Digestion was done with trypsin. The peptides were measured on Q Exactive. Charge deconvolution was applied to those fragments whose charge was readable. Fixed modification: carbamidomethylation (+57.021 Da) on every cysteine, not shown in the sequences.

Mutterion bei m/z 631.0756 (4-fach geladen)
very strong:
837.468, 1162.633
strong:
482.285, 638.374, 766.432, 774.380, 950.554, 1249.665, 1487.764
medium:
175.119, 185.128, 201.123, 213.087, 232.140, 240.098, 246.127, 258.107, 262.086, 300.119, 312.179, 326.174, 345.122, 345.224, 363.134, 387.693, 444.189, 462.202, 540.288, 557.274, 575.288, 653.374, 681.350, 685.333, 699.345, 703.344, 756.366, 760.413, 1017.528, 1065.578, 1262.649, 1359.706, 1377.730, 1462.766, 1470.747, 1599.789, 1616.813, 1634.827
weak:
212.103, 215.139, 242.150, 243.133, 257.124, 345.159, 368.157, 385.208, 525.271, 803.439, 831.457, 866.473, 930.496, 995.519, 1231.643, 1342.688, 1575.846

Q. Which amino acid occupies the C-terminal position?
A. Arginine, symbol R.

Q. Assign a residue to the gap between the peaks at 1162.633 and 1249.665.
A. The match is serine (S): gap 87.032, residue mass 87.032.

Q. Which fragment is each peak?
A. 175.119 [y1+]; 232.140 [y2+]; 345.224 [y3+]; 482.285 [y4+]; 638.374 [y6+]; 766.432 [y7+]; 837.468 [y8+]; 950.554 [y9+]; 1065.578 [y10+]; 1162.633 [y11+]; 1249.665 [y12+]; 1377.730 [y13+]; 1634.827 [y15+]; 262.086 [b2+]; 363.134 [b3+]; 462.202 [b4+]; 575.288 [b5+]; 703.344 [b6+]; 774.380 [b7+]; 1359.706 [y13-H2O+]; 1487.764 [y14-H2O+]; 1616.813 [y15-H2O+]; 345.122 [b3-H2O+]; 444.189 [b4-H2O+]; 557.274 [b5-H2O+]; 685.333 [b6-H2O+]; 756.366 [b7-H2O+]; 185.128 [internal AI]; 201.123 [internal TV]; 213.087 [internal PD]; 215.139 [internal IE-CO]; 240.098 [internal EQ-H2O]; 242.150 [internal LQ]; 243.133 [internal IE]; 257.124 [internal QQ]; 258.107 [internal EQ]; 300.119 [internal SPD]; 326.174 [internal PDI]; 525.271 [internal PDIAQ]

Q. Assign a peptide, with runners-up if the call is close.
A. TCTVLQAIEQQSPDIAQGVHIGR [0.99]

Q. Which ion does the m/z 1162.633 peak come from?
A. m/z 1162.633 is identified as y11+, representing the last 11 residues (PDIAQGVHIGR), charge 1+.

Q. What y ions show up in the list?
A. y1, y2, y3, y4, y6, y7, y8, y9, y10, y11, y12, y13 and y15.

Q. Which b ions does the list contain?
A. b2, b3, b4, b5, b6 and b7.